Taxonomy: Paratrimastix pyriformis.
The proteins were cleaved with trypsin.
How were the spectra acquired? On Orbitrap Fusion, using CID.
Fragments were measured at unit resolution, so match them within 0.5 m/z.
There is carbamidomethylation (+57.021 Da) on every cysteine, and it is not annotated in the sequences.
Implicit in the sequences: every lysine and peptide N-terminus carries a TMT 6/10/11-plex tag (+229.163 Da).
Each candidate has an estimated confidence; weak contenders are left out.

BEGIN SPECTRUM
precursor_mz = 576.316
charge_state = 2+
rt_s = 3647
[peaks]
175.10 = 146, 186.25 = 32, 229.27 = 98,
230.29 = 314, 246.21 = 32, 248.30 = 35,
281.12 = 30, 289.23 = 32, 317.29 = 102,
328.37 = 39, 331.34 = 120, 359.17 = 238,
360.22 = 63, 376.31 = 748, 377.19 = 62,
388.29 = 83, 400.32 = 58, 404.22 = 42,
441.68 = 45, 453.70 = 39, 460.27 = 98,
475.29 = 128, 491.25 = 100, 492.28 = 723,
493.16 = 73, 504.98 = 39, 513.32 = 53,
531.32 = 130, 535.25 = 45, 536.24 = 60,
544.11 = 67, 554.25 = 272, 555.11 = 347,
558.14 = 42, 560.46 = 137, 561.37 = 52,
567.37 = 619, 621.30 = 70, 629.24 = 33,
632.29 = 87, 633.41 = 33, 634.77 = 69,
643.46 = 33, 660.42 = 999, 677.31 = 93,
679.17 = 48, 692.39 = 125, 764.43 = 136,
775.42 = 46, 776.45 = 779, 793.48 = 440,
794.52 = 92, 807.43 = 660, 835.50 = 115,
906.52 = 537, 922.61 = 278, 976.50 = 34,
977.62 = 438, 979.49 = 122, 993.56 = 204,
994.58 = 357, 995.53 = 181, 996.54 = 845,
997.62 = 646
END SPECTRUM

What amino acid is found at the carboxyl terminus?
R (arginine).

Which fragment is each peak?
175.10,y1
246.21,y2
331.34,a1
359.17,b1
360.22,b1 iso1
388.29,y7-H2O++
460.27,b2
475.29,y4-NH3
492.28,y4
493.16,y4 iso1
513.32,b3-H2O
531.32,b3
567.37,parent-H2O++
621.30,y5
660.42,b4
692.39,y6
775.42,y7-H2O
776.45,y7-NH3
793.48,y7
794.52,y7 iso1
807.43,b5
906.52,b6
977.62,b7

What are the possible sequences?
ETAEFVAR
P(correct): 99%

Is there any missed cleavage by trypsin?
There are none.

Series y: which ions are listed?
y1, y2, y4, y5, y6 and y7.

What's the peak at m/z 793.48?
At m/z 793.48 the ion is y7, which denotes the last 7 residues (TAEFVAR), charge 1+.

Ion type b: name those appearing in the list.
b1, b2, b3, b4, b5, b6 and b7.